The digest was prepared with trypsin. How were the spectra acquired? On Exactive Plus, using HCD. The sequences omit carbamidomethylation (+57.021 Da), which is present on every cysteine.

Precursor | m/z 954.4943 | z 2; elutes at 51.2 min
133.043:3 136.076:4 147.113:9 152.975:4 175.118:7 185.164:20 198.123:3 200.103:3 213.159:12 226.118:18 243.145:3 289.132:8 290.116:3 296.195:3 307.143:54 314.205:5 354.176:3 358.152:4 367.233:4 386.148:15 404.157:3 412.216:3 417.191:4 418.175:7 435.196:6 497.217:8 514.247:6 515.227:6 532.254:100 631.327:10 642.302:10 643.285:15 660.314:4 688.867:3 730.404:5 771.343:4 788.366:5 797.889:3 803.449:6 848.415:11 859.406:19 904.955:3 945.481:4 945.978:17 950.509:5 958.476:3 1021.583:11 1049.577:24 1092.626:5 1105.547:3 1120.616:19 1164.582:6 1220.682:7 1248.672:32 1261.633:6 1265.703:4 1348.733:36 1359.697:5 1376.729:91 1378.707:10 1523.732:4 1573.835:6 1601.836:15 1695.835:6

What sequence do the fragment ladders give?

Neutral precursor mass: 1906.974 Da, from m/z 954.4943 at charge 2+.

The y ions, taken from the C-terminus, build up from water plus a proton (19.018):
y1 147.113: +128.095 = K
y2 307.143: +160.030 = C(+57.02)
y3 435.196: +128.053 = Q
y4 532.254: +97.058 = P
y5 660.314: +128.060 = Q
y6 788.366: +128.052 = Q
y7 859.406: +71.040 = A
y8 958.476: +99.070 = V
y9 1105.547: +147.071 = F
y10 1261.633: +156.086 = R
y12 1523.732: +262.099 = a mass that would fit D + F, or M + M
y14 1695.835: +172.103 = a mass that would fit A + T
From the last y ion to the whole peptide (MH+): 212.15 = a mass that would fit L/I + V

Stepping through the b ions from the N-terminus, beginning from a proton (1.007):
b2 213.159: +212.152 = a mass that would fit L/I + V
b3 314.205: +101.046 = T
b 803.449: +489.244 = a gap, left open
b 950.509: +147.060 = F
b 1049.577: +99.068 = V
b 1120.616: +71.039 = A
b 1248.672: +128.056 = Q
b 1376.729: +128.057 = Q
b 1601.836: +225.107 = a mass that would fit P + Q
Interval from the last b ion to the full peptide (MH+ less H2O): 288.13 = a mass that would fit C(+57.02) + K

Across the two ladders, b 314.205 to the complement of y 1523.732: 71.05 = A

The steps fix [212.152]TA[262.099]RFVAQQPQCK, where a mass stands for residues that they leave open.

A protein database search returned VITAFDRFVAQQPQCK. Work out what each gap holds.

VI accounts for the 212.152 gap (calc. 212.152).
FD accounts for the 262.099 gap (calc. 262.095).
Its calculated mass is 1906.972 Da, and the precursor gives 1906.974.

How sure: 0.99
Annotation:
y1: 147.113
y2: 307.143
y3: 435.196
y4: 532.254
y5: 660.314
y6: 788.366
y7: 859.406
y8: 958.476
y9: 1105.547
y10: 1261.633
y10²⁺: 631.327
y12: 1523.732
y13²⁺: 797.889
y14: 1695.835
y14²⁺: 848.415
y15²⁺: 904.955
b2: 213.159
b3: 314.205
b7: 803.449
b8: 950.509
b9: 1049.577
b10: 1120.616
b11: 1248.672
b12: 1376.729
b12²⁺: 688.867
b14: 1601.836
y2-H2O: 289.132
y2-NH3: 290.116
y3-H2O: 417.191
y3-NH3: 418.175
y4-H2O: 514.247
y4-NH3: 515.227
y5-NH3: 643.285
y6-NH3: 771.343
b3-H2O: 296.195
b4-H2O: 367.233
b12-NH3: 1359.697
a2: 185.164
a9: 1021.583
a11: 1220.682
a12: 1348.733
a14: 1573.835
precursor-H2O²⁺: 945.481
precursor-NH3²⁺: 945.978
int(QP-CO): 198.123
int(AQ): 200.103
int(QP): 226.118
int(QQP): 354.176
int(PQC): 386.148
immonium C(cam): 133.043